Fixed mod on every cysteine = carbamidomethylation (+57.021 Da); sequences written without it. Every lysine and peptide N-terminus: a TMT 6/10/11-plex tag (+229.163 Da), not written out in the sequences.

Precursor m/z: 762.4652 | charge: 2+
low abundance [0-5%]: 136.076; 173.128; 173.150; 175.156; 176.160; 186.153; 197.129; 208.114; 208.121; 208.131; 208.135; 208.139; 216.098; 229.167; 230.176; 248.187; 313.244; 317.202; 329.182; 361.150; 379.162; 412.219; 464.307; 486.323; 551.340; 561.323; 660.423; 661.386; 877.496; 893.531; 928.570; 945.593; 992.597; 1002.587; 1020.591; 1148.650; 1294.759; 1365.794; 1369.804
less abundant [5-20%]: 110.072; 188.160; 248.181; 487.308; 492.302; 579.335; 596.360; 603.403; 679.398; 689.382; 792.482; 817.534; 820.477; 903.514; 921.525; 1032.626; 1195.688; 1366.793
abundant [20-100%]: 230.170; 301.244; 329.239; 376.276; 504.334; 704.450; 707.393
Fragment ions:
- 376.276: y1+
- 504.334: y2+
- 603.403: y3+
- 704.450: y4+
- 817.534: y5+
- 945.593: y6+
- 1032.626: y7+
- 1195.688: y8+
- 329.239: b1+
- 492.302: b2+
- 579.335: b3+
- 707.393: b4+
- 820.477: b5+
- 921.525: b6+
- 1020.591: b7+
- 1148.650: b8+
- 486.323: y2-H2O+
- 487.308: y2-NH3+
- 928.570: y6-NH3+
- 561.323: b3-H2O+
- 689.382: b4-H2O+
- 903.514: b6-H2O+
- 1002.587: b7-H2O+
- 301.244: a1+
- 464.307: a2+
- 551.340: a3+
- 679.398: a4+
- 792.482: a5+
- 893.531: a6+
- 992.597: a7+
- 216.098: SQ internal
- 329.182: SQI internal
- 361.150: YSQ-H2O internal
- 379.162: YSQ internal
- 136.076: imm(Y)
- 230.170: whole tag
Best hit: VYSQITVQK
Conf.: high
Alternatives: nothing close
PTMs: only the fixed ones; Error: +2.2 ppm; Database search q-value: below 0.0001; Precursor neutral mass: 1522.916 Da; Stretches of unproven order: none

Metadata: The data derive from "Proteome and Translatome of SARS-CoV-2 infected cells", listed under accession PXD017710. Biological source: Homo sapiens. Sample details: run type: fraction series; material: cells; fraction: 6. Digestion: trypsin. Precursors were fragmented using HCD; instrument: Q Exactive HF.